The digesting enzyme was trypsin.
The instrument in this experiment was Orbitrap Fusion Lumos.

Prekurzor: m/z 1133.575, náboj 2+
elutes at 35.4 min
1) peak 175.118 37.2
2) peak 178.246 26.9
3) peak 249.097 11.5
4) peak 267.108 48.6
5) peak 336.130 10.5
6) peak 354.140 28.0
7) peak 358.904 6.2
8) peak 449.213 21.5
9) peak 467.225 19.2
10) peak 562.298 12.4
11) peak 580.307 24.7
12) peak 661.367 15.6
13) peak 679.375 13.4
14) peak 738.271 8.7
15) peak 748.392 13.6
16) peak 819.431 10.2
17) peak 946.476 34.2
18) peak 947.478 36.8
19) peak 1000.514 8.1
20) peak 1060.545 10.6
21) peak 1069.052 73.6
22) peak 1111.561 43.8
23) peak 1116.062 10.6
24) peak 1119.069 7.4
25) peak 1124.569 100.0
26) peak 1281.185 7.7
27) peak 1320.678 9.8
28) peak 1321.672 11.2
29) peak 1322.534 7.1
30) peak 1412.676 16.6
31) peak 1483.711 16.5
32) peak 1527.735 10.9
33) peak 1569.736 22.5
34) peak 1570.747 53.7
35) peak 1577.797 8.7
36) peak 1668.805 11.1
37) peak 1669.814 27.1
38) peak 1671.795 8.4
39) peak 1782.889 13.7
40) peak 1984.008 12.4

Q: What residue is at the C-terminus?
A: Arginine, R.

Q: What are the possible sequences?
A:
- EHSLLVSAYYRPTTDVMQR (probable)

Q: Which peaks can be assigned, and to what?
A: 175.118 [y1]; 249.097 [b2-18]; 267.108 [b2]; 336.130 [b3-18]; 354.140 [b3]; 449.213 [b4-18]; 467.225 [b4]; 562.298 [b5-18]; 580.307 [b5]; 661.367 [b6-18]; 679.375 [b6]; 748.392 [b7-18]; 819.431 [b8-18]; 1000.514 [b9]; 1069.052 [y18^2]; 1124.569 [precursor-18^2]; 1569.736 [y13-18]; 1668.805 [y14-18]; 1782.889 [y15-17]

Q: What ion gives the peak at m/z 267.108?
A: m/z 267.108 is labelled b2, which refers to the first 2 residues (EH), charge 1+.

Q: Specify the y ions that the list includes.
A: y1 and y18.